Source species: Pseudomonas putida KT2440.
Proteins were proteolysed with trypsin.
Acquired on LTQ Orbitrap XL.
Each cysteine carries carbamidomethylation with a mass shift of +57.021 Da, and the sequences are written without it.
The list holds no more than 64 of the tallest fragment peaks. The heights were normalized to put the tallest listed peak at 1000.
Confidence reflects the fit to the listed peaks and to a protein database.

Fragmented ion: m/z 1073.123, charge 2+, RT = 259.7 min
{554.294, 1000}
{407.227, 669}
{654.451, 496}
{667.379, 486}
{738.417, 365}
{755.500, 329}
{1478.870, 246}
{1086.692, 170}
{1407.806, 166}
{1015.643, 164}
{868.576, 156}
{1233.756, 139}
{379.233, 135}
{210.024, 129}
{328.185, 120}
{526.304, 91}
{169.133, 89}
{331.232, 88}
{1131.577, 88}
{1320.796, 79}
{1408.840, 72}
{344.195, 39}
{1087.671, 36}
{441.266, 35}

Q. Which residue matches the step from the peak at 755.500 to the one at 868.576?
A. The spacing of 113.076 matches leucine or isoleucine (L/I), whose residue mass is 113.084.

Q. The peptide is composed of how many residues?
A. 20 residues.

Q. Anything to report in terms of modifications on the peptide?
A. Yes, this peptide carries cyclisation to pyroglutamate on the N-terminus.

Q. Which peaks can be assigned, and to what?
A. 331.232 (y3 +LAK), 654.451 (y6 +PII), 755.500 (y7 +T), 868.576 (y8 +I), 1015.643 (y9 +F), 1086.692 (y10 +A), 1233.756 (y11 +F), 1320.796 (y12 +S), 1407.806 (y13 +S), 1478.870 (y14 +A), 407.227 (b4), 554.294 (b5 +F), 667.379 (b6 +L), 738.417 (b7 +A), 379.233 (a4), 526.304 (a5), 344.195 (internal-PVF)

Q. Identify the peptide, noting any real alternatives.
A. (pyro)-QVPVFLASSFAFITPIILAK - 99%

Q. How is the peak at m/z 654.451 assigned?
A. What appears at m/z 654.451 is y6, namely the last 6 residues (PIILAK), charge 1+.

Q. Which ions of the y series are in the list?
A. y3, y6, y7, y8, y9, y10, y11, y12, y13 and y14.

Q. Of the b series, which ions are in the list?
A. b4, b5, b6 and b7.